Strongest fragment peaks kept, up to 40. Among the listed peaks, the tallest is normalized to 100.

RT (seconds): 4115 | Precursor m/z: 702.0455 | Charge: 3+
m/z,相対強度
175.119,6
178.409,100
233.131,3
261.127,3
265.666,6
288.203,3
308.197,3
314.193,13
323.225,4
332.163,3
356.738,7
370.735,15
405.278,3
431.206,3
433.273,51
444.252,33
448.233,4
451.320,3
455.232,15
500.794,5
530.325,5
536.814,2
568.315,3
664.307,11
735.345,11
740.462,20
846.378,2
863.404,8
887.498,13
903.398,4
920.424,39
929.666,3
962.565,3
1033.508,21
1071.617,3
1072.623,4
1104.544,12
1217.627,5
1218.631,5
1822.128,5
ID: (tmtpro)-QPPLM(ox)LALGQASEC(cam)LR [0.99]
Modifications: a TMTpro tag on the N-terminus, oxidation on M5 and carbamidomethylation on C14
Molecular formula: C84[13C]7H155N23[15N]2O27S2
Theoretical neutral mass: 2103.1141 Da
Bonds covered: 13 of 15
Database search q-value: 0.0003
From protein: Ran-binding protein 10 (RANBP10, Q6VN20)
Observed mass: 2103.115 Da
Order not fixed by the main ion series: P3-L4, S12-E13
Peak labels: b1 at 433.273, y8 at 920.424, y9 at 1033.508, b4 at 740.462, internal PPLM(ox) at 455.232, b5 at 887.498, y10 at 1104.544, y6 at 735.345, y5 at 664.307, y7 at 863.404, y1 at 175.119, y11 13C at 1218.631, y11 at 1217.627, b2 at 530.325, y3 at 448.233, y8-NH3 at 903.398, b7 13C at 1072.623, b7 at 1071.617, internal LM(ox)-CO at 233.131, internal PPLM(ox)L at 568.315, y2 at 288.203, internal PPL at 308.197, y3-NH3 at 431.206, internal LM(ox) at 261.127, a1 at 405.278, internal M(ox)LA at 332.163, y7-NH3 at 846.378

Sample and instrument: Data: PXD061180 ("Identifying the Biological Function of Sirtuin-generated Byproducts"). The origin of the sample is Homo sapiens. Sample conditions: strain: HCT116; material: cell lysate; extract: soluble fraction after 48-58 °C heat gradient; multiplexed treatments: water control, O-acetyl-ADP-ribose, ADP-ribose, nicotinamide, NAD, AMP (1 mM each). The digesting enzyme was trypsin. Instrument used: Orbitrap Fusion Lumos. Fragmentation used: HCD.